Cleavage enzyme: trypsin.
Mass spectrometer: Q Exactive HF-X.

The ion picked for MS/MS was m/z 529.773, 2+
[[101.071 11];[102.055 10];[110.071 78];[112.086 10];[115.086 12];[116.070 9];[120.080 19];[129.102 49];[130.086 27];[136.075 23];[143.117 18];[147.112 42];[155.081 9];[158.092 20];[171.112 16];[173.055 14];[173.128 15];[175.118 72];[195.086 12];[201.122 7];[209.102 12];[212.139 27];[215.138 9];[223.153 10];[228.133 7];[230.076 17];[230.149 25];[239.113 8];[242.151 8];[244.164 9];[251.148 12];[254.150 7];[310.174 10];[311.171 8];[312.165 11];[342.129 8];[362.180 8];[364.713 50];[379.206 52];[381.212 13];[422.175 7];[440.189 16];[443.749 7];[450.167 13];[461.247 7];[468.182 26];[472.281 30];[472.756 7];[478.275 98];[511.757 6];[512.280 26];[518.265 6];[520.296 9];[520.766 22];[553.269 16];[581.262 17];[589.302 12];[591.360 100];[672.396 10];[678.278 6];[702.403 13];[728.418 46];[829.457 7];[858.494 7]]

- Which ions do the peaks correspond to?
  {"175.118": "y1", "379.206": "y3", "478.275": "y4", "591.360": "y5", "728.418": "y6", "364.713": "y6^2", "829.457": "y7", "443.749": "y8^2", "173.055": "b2", "230.076": "b3", "468.182": "b5", "581.262": "b6", "158.092": "y1-NH3", "362.180": "y3-NH3", "461.247": "y4-NH3", "450.167": "b5-H2O", "440.189": "a5", "553.269": "a6", "520.766": "prec-H2O^2", "223.153": "int(HL-CO)", "239.113": "int(TH)", "251.148": "int(HL)", "110.071": "imm H", "112.086": "imm R-NH3", "120.080": "imm F"}

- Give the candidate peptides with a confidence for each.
  DGGTHLVGFR
Probability: 99%

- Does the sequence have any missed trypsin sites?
  None were missed.

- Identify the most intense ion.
  Ion: y5. m/z: 591.360. Corresponds to the last 5 residues (LVGFR), charge 1+.